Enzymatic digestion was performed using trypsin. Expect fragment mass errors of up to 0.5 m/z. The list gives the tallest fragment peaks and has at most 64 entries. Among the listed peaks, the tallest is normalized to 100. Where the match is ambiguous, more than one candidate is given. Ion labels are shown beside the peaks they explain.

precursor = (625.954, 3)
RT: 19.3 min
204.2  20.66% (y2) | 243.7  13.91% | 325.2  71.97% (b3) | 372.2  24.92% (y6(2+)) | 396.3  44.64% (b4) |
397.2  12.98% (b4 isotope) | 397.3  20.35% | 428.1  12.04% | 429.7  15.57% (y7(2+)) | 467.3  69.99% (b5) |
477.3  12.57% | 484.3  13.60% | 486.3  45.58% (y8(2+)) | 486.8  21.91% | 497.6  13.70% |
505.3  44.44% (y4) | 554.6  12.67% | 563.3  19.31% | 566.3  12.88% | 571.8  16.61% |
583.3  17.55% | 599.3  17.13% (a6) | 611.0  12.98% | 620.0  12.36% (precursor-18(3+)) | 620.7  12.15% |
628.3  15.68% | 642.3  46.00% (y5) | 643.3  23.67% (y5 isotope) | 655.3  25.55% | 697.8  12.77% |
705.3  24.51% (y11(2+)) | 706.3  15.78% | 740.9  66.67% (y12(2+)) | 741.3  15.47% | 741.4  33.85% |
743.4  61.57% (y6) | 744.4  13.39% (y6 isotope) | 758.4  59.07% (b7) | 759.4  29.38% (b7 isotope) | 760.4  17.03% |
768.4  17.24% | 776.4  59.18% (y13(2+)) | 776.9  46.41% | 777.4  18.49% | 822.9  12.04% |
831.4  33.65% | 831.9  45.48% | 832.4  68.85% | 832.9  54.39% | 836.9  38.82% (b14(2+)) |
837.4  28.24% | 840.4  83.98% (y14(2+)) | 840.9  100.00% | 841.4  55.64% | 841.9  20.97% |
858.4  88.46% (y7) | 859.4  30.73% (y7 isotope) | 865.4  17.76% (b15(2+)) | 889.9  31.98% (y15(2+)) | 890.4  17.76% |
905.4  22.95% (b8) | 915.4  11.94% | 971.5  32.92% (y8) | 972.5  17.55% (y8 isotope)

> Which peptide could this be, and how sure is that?
  PVQAAC[Carbamidomethyl]MFLDTHWDGK: confident

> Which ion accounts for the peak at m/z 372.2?
The signal at m/z 372.2 is annotated y6(2+): the last 6 residues (THWDGK), charge 2+.

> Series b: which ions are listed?
b3, b4, b5, b7, b8, b14 and b15.

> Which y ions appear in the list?
y2, y4, y5, y6, y7, y8, y11, y12, y13, y14 and y15.

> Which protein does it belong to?
Putative zinc metalloproteinase YIL108W (YIL108W, P40483), residues 230 to 245.